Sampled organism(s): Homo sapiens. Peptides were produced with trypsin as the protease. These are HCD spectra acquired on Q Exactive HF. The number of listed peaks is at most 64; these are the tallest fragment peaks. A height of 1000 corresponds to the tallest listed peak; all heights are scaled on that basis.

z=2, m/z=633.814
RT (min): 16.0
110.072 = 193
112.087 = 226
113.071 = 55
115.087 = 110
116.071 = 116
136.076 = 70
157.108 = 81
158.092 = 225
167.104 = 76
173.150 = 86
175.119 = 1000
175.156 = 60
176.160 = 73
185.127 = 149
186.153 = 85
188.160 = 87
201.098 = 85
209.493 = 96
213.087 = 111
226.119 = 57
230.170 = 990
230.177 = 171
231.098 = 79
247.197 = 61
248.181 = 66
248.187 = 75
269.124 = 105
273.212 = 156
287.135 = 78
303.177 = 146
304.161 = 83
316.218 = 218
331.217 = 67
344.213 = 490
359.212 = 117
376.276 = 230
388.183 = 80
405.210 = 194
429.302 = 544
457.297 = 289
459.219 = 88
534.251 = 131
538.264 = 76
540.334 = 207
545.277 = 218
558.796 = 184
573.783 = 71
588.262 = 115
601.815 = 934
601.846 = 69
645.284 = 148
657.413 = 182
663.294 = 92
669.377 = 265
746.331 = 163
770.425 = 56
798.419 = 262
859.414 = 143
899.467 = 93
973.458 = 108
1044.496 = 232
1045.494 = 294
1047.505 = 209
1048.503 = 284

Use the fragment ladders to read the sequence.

For the precursor at m/z 633.814 in charge state 2+, the neutral mass is 1265.613 Da.

y-ion series, C-terminus onward, starting at 19.018 (water plus a proton):
y1 175.119: +156.101 = R
y2 304.161: +129.042 = E
y3 405.210: +101.049 = T
y4 534.251: +129.041 = E
y5 663.294: +129.043 = E
MH+ minus the last y ion: 603.33 = a gap that this step does not resolve

b series, N-terminal end first, starting from the mass of a proton (1.007):
b1 344.213: +343.206 = N with the terminal +229.16
b2 457.297: +113.084 = L/I

Between the cleavages of b 457.297 and y 663.294, by the precursor mass: 147.04 = M(+15.99)

Peptide match (tmt)-NIM(ox)EETER; calc. mass 1265.612 Da. The masses do not tell L from I, so that choice is not read from the ladders.

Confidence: confident
Peak annotations:
m/z 175.119: y1
m/z 304.161: y2
m/z 405.210: y3
m/z 534.251: y4
m/z 663.294: y5
m/z 344.213: b1
m/z 457.297: b2
m/z 157.108: y1-H2O
m/z 158.092: y1-NH3
m/z 287.135: y2-NH3
m/z 388.183: y3-NH3
m/z 645.284: y5-H2O
m/z 746.331: y6-CH4SO
m/z 859.414: y7-CH4SO
m/z 540.334: b3-CH4SO
m/z 669.377: b4-CH4SO
m/z 798.419: b5-CH4SO
m/z 899.467: b6-CH4SO
m/z 316.218: a1
m/z 429.302: a2
m/z 601.815: p-CH4SO^2
m/z 112.087: immonium R-NH3
m/z 230.170: intact tag